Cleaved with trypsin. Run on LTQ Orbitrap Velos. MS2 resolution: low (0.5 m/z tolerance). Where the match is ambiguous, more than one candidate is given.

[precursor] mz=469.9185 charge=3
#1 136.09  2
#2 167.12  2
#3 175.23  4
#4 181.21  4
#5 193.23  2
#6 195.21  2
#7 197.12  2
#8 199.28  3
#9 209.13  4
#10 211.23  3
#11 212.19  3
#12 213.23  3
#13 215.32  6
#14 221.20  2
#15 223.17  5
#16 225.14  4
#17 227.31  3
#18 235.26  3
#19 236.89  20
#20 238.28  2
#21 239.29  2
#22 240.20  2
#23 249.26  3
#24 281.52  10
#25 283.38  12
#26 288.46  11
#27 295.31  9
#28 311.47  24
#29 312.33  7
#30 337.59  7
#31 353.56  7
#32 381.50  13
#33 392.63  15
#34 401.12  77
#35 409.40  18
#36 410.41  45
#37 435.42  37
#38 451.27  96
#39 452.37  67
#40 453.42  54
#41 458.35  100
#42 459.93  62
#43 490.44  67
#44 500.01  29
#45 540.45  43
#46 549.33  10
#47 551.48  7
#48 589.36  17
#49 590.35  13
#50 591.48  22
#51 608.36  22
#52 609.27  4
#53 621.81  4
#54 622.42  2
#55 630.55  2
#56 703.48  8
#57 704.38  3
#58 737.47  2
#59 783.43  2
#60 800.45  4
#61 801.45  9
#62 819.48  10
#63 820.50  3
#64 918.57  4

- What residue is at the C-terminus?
  Residue: arginine (R).

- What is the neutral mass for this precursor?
  Subtract 1.00728 from the m/z and multiply the result by 3: 1406.734 Da.

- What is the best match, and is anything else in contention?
  FYVPTPNVW(ox)LR, very likely, 90%

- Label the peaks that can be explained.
  - 401.12: y_6^2
- 490.44: y_3
- 459.93: b_8^2
- 410.41: b_3 or b_7^2
- 500.01: y_8^2
- 311.47: b_2
- 608.36: b_5
- 589.36: y_4
- 283.38: a_2
- 288.46: y_2
- 819.48: b_7
- 549.33: y_9^2
- 295.31: y_4^2
- 801.45: b_7-18
- 703.48: y_5
- 353.56: b_6^2
- 918.57: b_8
- 609.27: b_5 M+1
- 175.23: y_1
- 800.45: y_6
- 820.50: b_7 M+1
- 704.38: y_5 M+1
- 136.09: imm(Y)

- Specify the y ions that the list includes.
  y1, y2, y3, y4, y5, y6, y8 and y9.